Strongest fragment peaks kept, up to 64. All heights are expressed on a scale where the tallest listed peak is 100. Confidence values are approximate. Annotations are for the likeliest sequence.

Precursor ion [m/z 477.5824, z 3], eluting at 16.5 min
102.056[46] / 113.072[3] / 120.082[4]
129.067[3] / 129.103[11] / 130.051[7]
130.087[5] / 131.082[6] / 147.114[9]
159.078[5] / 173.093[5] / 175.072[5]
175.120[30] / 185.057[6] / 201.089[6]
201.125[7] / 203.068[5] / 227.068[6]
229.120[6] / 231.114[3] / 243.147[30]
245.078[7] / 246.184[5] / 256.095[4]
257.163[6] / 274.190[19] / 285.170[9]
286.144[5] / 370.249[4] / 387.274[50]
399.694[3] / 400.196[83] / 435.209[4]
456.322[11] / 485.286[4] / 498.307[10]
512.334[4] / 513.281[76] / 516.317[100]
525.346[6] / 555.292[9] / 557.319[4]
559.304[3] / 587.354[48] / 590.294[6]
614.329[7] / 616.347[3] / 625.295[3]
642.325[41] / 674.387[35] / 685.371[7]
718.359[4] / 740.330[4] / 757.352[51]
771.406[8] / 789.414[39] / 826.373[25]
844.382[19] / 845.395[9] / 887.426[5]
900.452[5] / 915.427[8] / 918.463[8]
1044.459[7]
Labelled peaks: 175.120 = y1 +R, 274.190 = y2 +V, 387.274 = y3 +L, 516.317 = y4 +E, 587.354 = y5 +A, 674.387 = y6 +S, 789.414 = y7 +D, 918.463 = y8 +E, 285.170 = b2 +RQ, 400.196 = b3 +D, 513.281 = b4 +I, 642.325 = b5 +E, 757.352 = b6 +D, 844.382 = b7 +S, 915.427 = b8 +A, 1044.459 = b9 +E, 257.163 = y2-NH3, 370.249 = y3-NH3, 498.307 = y4-H2O, 771.406 = y7-H2O, 900.452 = y8-H2O, 625.295 = b5-NH3, 740.330 = b6-NH3, 826.373 = b7-H2O, 485.286 = a4, 614.329 = a5, 887.426 = a8, 131.082 = internal SA-CO, 159.078 = internal SA, 173.093 = internal AE-CO, 175.072 = internal DS-CO, 185.057 = internal DS-H2O, 201.089 = internal AE, 201.125 = internal DI-CO, 203.068 = internal DS, 227.068 = internal ED-H2O, 229.120 = internal DI, 245.078 = internal ED, 102.056 = E immonium
Best match: RQDIEDSAELVR
ID confidence: firm
Modified residues: none | Matched intensity: 83% | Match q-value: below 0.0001 | Order not shown by the fragments: R1-Q2

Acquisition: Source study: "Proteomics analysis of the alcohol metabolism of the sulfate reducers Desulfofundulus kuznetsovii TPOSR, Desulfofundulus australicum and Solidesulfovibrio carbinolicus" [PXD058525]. The sample: material: cells; genotype: wild type; treatment: electron donor: ethanol; dose: 20 mM; medium: sulfate basal medium with cobalt and vitamin B12; time: mid-exponential phase. The protein sample was treated with trypsin for digestion. The instrument was Orbitrap Exploris 480, and the fragmentation method was HCD.